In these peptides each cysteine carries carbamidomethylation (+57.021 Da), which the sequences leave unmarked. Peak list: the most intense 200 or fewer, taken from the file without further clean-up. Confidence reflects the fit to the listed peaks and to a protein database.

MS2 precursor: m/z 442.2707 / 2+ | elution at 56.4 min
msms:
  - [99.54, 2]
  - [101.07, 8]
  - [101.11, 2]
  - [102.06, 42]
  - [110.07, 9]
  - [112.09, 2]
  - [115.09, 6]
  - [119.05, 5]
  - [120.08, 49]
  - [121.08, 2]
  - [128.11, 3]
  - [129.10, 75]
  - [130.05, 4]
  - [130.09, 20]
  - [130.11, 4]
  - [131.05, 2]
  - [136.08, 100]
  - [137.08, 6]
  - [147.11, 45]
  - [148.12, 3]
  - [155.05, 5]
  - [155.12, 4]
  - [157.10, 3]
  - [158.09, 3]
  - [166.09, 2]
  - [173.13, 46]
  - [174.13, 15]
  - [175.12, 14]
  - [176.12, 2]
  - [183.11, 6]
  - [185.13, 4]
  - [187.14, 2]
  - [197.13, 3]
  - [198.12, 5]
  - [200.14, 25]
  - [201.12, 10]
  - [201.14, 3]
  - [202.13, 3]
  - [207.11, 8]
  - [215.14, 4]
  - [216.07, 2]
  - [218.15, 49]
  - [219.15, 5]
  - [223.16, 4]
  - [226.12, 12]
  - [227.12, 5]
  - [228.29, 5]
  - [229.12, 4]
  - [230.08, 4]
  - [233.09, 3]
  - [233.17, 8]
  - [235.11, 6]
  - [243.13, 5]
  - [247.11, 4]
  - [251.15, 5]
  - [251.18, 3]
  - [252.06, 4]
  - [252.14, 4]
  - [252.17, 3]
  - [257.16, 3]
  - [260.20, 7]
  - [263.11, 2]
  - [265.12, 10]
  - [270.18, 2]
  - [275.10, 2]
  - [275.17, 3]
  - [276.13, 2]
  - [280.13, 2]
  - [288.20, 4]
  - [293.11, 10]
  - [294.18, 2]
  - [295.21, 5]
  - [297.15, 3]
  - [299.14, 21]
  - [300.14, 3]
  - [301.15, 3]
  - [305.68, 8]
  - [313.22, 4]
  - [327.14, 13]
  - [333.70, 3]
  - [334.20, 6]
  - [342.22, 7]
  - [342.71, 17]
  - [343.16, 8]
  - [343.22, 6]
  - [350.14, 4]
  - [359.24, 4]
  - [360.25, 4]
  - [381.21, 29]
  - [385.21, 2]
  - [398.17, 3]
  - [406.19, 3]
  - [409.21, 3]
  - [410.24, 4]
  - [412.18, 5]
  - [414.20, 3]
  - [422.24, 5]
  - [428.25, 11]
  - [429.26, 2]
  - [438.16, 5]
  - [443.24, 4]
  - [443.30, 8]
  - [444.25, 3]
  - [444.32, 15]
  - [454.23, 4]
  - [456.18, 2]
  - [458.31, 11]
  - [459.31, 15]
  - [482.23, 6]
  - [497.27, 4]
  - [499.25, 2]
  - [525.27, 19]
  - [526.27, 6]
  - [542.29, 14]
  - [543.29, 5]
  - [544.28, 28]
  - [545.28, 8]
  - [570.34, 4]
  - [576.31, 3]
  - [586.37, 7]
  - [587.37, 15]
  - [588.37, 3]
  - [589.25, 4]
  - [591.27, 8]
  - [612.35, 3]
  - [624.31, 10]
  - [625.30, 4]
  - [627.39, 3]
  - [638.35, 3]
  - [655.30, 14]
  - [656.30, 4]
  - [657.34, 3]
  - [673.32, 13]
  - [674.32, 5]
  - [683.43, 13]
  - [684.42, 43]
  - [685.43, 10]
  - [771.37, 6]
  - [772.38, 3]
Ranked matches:
#1 TVPQVALR [good, 90%]
Chemical formula: C39H70N12O11
Theoretical neutral mass: 882.5287 Da
Precursor mass error: -2.1 ppm
Order not shown by the fragments: T1-V2
Fragment annotation: {"101.07": "imm. Q", "112.09": "imm. R-NH3", "158.09": "y1-NH3", "173.13": "a2", "174.13": "a2 M+1", "175.12": "y1", "176.12": "y1 M+1", "183.11": "b2-H2O", "201.12": "b2", "202.13": "b2 M+1", "270.18": "a3", "288.20": "y2", "333.70": "y6-NH3²⁺", "342.22": "y6²⁺", "359.24": "y3", "409.21": "b4-NH3", "458.31": "y4", "586.37": "y5", "683.43": "y6"}

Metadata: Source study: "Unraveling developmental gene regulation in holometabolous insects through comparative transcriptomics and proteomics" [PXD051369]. This one is from Bombyx mori. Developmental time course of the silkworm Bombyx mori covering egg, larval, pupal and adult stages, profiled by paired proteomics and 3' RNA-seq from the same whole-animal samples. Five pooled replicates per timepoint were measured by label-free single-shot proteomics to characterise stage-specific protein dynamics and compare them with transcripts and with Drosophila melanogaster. Experimental condition: material: whole animal; time: egg, freshly laid (white); stage: egg. Proteins were proteolysed with trypsin. The mass spectrometer used was Orbitrap Exploris 480, with HCD as the fragmentation method.